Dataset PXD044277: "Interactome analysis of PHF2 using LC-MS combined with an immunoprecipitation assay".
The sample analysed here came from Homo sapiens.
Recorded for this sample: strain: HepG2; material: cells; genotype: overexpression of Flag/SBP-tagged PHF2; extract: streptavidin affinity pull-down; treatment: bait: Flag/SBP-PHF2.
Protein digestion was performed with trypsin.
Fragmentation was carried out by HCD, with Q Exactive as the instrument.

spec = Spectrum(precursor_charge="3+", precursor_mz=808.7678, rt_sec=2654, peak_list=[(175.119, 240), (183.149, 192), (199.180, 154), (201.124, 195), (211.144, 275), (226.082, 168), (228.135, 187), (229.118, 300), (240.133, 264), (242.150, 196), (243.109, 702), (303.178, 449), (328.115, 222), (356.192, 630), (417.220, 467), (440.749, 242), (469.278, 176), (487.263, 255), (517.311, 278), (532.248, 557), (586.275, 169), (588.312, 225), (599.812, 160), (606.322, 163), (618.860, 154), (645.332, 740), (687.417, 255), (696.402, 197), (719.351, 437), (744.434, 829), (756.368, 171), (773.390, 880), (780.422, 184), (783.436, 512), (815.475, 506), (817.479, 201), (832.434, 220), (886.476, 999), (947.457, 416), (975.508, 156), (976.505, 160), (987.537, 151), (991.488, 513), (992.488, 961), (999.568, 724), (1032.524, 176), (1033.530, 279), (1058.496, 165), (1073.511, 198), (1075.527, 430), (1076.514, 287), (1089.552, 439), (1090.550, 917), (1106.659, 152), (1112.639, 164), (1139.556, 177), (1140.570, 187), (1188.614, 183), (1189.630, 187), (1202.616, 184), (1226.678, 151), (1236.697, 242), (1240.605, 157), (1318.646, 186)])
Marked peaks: nothing assigned
Proposed peptide: no reliable match
Neutral mass: 2423.282 Da